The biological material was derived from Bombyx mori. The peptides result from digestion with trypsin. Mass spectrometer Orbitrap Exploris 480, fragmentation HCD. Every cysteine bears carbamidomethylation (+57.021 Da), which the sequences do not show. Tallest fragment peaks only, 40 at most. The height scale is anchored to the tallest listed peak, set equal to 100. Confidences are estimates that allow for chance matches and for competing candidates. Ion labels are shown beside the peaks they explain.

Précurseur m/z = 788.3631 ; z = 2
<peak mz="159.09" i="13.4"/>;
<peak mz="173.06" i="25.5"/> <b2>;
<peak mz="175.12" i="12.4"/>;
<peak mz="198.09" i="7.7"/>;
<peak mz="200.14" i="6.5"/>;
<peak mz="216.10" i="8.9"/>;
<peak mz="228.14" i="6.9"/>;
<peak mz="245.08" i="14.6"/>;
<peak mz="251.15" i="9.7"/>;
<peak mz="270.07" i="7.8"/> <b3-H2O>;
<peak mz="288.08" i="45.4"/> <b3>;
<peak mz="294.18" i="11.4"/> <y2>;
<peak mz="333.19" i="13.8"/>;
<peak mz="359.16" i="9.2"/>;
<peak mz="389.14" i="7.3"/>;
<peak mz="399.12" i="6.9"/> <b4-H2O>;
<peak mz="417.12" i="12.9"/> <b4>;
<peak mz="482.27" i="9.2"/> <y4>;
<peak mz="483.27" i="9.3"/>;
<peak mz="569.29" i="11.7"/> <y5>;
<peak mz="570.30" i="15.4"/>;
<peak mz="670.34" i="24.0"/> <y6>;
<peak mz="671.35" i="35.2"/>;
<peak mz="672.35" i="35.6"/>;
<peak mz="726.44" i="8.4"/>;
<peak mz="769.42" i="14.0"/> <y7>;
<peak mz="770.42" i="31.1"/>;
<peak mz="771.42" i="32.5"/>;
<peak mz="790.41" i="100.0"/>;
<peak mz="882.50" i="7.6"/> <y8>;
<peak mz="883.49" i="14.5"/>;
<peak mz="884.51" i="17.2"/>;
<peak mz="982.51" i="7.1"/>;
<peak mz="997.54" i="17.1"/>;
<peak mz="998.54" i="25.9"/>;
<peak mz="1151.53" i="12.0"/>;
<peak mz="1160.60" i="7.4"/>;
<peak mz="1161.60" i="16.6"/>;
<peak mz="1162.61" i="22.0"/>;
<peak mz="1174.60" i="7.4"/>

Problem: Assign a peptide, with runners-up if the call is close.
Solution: DGDEYNLVTSSTFK
Confidence in the match: 99%

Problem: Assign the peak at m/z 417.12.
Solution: m/z 417.12 represents b4, namely the first 4 residues (DGDE), charge 1+.